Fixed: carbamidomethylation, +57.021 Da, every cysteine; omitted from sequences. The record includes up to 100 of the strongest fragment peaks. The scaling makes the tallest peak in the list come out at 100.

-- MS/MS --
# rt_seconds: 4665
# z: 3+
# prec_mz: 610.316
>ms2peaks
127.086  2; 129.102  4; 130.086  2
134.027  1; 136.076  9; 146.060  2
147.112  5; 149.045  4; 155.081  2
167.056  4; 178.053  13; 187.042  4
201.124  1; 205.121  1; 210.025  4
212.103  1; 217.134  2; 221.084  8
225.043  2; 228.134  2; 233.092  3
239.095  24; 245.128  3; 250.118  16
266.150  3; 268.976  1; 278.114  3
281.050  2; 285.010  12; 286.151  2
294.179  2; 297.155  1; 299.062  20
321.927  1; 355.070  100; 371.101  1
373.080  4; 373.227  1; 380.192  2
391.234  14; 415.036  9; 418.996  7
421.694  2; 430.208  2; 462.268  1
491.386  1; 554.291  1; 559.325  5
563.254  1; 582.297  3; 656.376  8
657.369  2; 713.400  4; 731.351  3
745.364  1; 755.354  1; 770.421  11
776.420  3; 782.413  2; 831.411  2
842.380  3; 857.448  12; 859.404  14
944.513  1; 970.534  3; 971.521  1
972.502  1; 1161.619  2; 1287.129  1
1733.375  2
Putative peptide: NYERPAQISGGPPAPFK
ID confidence: confident, 99%
PTMs: none
Calculated monoisotopic mass: 1827.9268 Da
Cleavages seen: 13 of 16
Order taken from the database: N1-Y2, E3-R4, P5-A6
Peaks accounted for: 147.112 is y(1) | 294.179 is y(2) | 391.234 is y(3) | 462.268 is y(4) | 559.325 is y(5) | 656.376 is y(6) | 713.400 is y(7) | 770.421 is y(8) | 857.448 is y(9) | 970.534 is y(10) | 776.420 is y(15)++ | 278.114 is b(2) | 563.254 is b(4) | 731.351 is b(6) | 859.404 is b(7) | 430.208 is b(7)++ | 972.502 is b(8) | 129.102 is y(1)-H2O | 130.086 is y(1)-NH3 | 842.380 is b(7)-NH3 | 421.694 is b(7)-NH3++ | 250.118 is a(2) | 831.411 is a(7) | 212.103 is int GGP | 266.150 is int PPA | 297.155 is int PAQ | 554.291 is int PAQISG | 136.076 is immonium Y

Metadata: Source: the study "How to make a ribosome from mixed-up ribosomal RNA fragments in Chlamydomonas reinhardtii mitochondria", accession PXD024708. Origin (species): Chlamydomonas reinhardtii. Proteins were digested with trypsin. Instrument = Q Exactive.